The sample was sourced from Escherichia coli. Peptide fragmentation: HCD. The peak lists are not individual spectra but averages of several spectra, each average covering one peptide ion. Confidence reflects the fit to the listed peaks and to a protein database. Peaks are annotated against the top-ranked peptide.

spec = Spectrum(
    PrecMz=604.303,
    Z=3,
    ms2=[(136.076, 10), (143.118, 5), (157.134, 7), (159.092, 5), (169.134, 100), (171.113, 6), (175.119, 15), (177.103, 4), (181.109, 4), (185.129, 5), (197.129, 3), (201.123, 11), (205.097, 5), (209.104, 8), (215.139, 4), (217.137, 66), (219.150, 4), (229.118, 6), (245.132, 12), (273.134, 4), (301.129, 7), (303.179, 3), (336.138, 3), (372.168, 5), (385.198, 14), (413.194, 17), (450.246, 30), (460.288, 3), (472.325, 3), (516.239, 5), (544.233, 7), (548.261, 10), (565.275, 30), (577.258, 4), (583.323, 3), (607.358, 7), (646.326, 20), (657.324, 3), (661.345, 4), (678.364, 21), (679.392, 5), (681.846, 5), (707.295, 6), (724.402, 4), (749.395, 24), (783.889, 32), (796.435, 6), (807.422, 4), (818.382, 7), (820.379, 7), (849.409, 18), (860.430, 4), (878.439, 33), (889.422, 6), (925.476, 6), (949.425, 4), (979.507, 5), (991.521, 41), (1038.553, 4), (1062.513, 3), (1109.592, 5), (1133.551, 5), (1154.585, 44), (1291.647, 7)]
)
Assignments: y1 (175.119), y2 (303.179), y3 (450.246), y4 (565.275), y5 (678.364), y6 (749.395), y7 (878.439), y8 (991.521), y9 (1154.585), y10 (1291.647), y10²⁺ (646.326), y11²⁺ (681.846), y13²⁺ (783.889), y14²⁺ (849.409), b2 (245.132), b6 (657.324), b7 (820.379), b9 (1062.513), b10 (1133.551), y7-H2O (860.430), a2 (217.137), int AL-CO (157.134), int GF-CO (177.103), int AH-CO (181.109), int AL (185.129), int LD-CO (201.123), int GF (205.097), int AH (209.104), int LD (229.118), int HY-CO (273.134), int HY (301.129), int MGF (336.138), int AHY (372.168), int GFAH (413.194), Imm-Y (136.076)
Possible sequences:
1. LMGFAHYLEALDFQR - 99%
Mods: none; Bonds covered: 13 of 14; Species: Escherichia coli